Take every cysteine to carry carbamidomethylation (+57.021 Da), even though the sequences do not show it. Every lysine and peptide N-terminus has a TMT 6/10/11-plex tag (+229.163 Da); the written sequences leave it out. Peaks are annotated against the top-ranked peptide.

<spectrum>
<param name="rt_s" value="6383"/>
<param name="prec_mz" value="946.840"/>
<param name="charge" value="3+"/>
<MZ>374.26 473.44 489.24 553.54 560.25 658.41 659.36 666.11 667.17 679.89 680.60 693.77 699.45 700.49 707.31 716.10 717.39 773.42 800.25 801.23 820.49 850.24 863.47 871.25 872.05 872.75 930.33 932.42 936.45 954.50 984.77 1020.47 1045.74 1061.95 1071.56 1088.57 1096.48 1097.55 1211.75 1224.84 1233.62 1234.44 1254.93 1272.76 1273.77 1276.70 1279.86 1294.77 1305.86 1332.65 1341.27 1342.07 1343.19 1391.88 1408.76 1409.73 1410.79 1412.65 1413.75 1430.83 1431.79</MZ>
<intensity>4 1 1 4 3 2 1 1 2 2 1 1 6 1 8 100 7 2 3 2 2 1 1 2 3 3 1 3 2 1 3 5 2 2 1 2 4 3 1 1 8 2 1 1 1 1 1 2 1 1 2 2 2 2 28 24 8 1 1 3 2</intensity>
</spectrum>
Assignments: 374.26 y3, 800.25 y7, 1096.48 y10, 1408.76 y13, 560.25 b4, 707.31 b5, 820.49 b6, 553.54 b8^2, 1430.83 b11, 716.10 b11^2, 872.05 b14^2, 984.77 b16^2, 1020.47 b17^2, 1233.62 b21^2, 1097.55 y10 isotope, 1409.73 y13 isotope, 1431.79 b11 isotope
Putative peptide: TSAAFLERPLDPTNPQAPLTDAQR
Certainty: very strong, 99%
Molecular formula: C121[13C]4H201N34[15N]O40
Calculated mass: 2837.4875 Da
Explained intensity: 71%
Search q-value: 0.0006
Protein match: L-type lectin-like domain-containing protein (PAPYR_3401, A0ABQ8URN2)
Position in protein: 312-335
Taxon: Paratrimastix pyriformis

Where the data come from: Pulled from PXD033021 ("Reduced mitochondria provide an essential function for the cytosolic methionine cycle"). Sample organism: Paratrimastix pyriformis. Recorded for this sample: material: cells; tmt channels: differential centrifugation subcellular fractions (LOPIT). The proteins were cleaved with trypsin. Measured on Orbitrap Fusion (CID). Fragments were measured at unit resolution, so match them within 0.5 m/z.